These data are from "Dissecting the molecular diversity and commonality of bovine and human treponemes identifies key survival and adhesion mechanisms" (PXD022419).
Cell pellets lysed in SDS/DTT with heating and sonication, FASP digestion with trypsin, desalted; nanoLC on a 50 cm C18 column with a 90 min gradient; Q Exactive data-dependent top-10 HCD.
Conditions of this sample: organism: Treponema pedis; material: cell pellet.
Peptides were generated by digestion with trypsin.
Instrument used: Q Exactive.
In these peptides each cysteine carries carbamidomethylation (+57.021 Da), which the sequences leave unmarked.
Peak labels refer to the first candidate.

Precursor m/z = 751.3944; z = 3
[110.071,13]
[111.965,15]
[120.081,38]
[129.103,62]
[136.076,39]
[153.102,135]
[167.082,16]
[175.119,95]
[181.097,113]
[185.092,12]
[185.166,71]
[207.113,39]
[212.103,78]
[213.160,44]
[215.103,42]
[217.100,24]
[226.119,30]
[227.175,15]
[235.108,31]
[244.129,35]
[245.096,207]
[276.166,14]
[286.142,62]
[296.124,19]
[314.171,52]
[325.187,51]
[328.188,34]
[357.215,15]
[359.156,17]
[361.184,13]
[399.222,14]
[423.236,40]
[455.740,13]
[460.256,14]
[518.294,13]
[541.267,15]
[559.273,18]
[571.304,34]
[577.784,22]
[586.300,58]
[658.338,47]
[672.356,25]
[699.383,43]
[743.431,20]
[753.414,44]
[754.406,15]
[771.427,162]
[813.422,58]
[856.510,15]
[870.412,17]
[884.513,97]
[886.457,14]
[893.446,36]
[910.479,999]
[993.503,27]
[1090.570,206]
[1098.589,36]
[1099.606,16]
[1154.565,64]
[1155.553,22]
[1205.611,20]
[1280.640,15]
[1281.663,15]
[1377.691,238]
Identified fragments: y1 (175.12); y2 (276.17); y3 (423.24); y4 (586.30); y5 (699.38); y6 (813.42); y7 (910.48); y7 2+ (455.74); y9 (1154.57); y9 2+ (577.78); b2 (213.16); b3 (328.19); b5 (571.30); b6 (658.34); b7 (771.43); b8 (884.51); b10 (1098.59); y7-NH3 (893.45); y9-CH4SO (1090.57); b7-H2O (753.41); b7-NH3 (754.41); a2 (185.17); a7 (743.43); a8 (856.51); internal PN (212.10); internal VD (215.10); internal PM[Oxidation]-CO (217.10); internal LL (227.18); internal DK (244.13); internal PM[Oxidation] (245.10); internal PNL (325.19); internal LDK (357.22); internal DKD (359.16); immonium F (120.08); immonium Y (136.08)
Best hit: VLDKDSLLVDPM[Oxidation]PNLYFTR
ID confidence: firm, 99%
Close rivals: none close
Molecular formula: C102H162N24O31S
Theoretical neutral mass: 2251.1559 Da
Share of listed intensity explained: 72%
Cleavages seen: 14 of 18
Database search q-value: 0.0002
Observed mass: 2251.161 Da
Order not fixed by the main ion series: V1-L2, K4-D5, V9-D10, P11-M12